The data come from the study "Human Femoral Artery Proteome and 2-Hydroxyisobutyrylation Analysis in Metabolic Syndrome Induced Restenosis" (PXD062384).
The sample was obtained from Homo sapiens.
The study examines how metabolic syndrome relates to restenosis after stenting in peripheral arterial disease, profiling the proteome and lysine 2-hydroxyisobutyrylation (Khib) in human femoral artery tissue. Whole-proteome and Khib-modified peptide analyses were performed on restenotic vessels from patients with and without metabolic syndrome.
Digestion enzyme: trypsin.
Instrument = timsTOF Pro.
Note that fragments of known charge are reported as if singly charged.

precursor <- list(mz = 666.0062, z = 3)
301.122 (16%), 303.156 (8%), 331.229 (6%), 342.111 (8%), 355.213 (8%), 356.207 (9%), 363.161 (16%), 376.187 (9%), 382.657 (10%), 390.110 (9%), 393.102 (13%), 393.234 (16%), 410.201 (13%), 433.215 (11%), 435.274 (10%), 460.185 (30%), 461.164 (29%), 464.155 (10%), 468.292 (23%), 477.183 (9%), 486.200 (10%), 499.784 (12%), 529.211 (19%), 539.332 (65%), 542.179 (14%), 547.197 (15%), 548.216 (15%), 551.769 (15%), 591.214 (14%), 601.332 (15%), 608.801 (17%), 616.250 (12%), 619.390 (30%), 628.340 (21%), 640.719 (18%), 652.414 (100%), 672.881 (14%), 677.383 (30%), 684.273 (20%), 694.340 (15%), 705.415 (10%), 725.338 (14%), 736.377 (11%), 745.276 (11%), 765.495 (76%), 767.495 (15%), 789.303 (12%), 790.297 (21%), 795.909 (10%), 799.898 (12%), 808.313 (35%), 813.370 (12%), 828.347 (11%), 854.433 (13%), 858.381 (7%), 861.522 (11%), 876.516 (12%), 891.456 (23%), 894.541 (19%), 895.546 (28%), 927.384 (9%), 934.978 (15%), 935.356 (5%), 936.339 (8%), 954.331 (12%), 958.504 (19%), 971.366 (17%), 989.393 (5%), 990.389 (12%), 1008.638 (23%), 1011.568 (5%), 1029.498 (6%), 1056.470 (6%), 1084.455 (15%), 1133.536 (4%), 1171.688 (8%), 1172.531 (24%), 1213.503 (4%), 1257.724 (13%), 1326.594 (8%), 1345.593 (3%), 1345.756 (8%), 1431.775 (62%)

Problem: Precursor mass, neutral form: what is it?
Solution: The calculation (m/z − 1.00728) × 3 returns 1994.997 Da.

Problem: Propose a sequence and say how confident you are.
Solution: QSFDSSSSYLELLALHAK
P(correct): 99%

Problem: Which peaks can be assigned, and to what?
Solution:
355.213,y3
468.292,y4
539.332,y5
652.414,y6
765.495,y7
894.541,y8
1257.724,y11
672.881,y12 2+
1431.775,y13
363.161,b3
989.393,b9
876.516,y8-H2O
460.185,b4-H2O
461.164,b4-NH3
808.313,b8-H2O
971.366,b9-H2O
1084.455,b10-H2O
1213.503,b11-H2O
1326.594,b12-H2O
435.274,internal-LALH